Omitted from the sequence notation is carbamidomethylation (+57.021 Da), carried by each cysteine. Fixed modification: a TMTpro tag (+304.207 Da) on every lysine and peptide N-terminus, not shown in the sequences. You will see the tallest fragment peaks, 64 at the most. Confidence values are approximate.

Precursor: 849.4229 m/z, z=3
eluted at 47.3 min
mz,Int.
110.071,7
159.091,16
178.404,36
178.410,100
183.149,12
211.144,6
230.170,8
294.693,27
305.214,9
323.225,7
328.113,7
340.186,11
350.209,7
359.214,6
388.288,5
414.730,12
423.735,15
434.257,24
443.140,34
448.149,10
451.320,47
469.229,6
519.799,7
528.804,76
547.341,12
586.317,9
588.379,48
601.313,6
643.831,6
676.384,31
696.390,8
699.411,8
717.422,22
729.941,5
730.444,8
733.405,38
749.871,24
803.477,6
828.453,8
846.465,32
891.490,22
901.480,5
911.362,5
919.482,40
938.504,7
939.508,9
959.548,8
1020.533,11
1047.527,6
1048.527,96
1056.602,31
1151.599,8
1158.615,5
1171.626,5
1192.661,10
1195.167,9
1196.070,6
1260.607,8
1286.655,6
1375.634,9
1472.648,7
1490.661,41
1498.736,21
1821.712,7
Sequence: ELEGWEPDDDPIEEHK 0.99
PTMs: only the fixed ones; Elemental formula: C100[13C]14H170N22[15N]4O39; Calculated mass: 2545.2470 Da; Precursor mass error: -0.0 ppm; Share of listed intensity explained: 76%; From protein: Baculoviral IAP repeat-containing protein 5 (BIRC5, O15392); Residues: 63-78; Protein's organism: Homo sapiens; Precursor neutral mass: 2545.247 Da
Labelled peaks:
| m/z | ion |
|---|---|
| 451.320 | y1 |
| 588.379 | y2 |
| 294.693 | y2^2+ |
| 717.422 | y3 |
| 359.214 | y3^2+ |
| 846.465 | y4 |
| 423.735 | y4^2+ |
| 959.548 | y5 |
| 1056.602 | y6 |
| 528.804 | y6^2+ |
| 1171.626 | y7 |
| 586.317 | y7^2+ |
| 1286.655 | y8 |
| 643.831 | y8^2+ |
| 1498.736 | y10 |
| 749.871 | y10^2+ |
| 434.257 | b1 |
| 547.341 | b2 |
| 676.384 | b3 |
| 733.405 | b4 |
| 919.482 | b5 |
| 1048.527 | b6 |
| 1260.607 | b8 |
| 1375.634 | b9 |
| 1490.661 | b10 |
| 699.411 | y3-H2O |
| 350.209 | y3-H2O^2+ |
| 828.453 | y4-H2O |
| 414.730 | y4-H2O^2+ |
| 519.799 | y6-H2O^2+ |
| 901.480 | b5-H2O |
| 1472.648 | b10-H2O |
| 891.490 | a5 |
| 1020.533 | a6 |
| 183.149 | int. PI-CO |
| 211.144 | int. PI |
| 328.113 | int. PDD |
| 340.186 | int. PIE |
| 443.140 | int. PDDD |
| 469.229 | int. PIEE |
| 110.071 | immonium H |
| 159.091 | immonium W |
| 305.214 | cleaved tag |

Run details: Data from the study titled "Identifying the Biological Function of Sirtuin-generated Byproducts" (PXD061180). The origin of the sample is Homo sapiens. Sample conditions: strain: HCT116; material: cell lysate; extract: soluble fraction after 48-58 °C heat gradient; multiplexed treatments: water control, O-acetyl-ADP-ribose, ADP-ribose, nicotinamide, NAD, AMP (1 mM each). Proteolysis: trypsin. MS instrument: Orbitrap Fusion Lumos | fragmentation: HCD.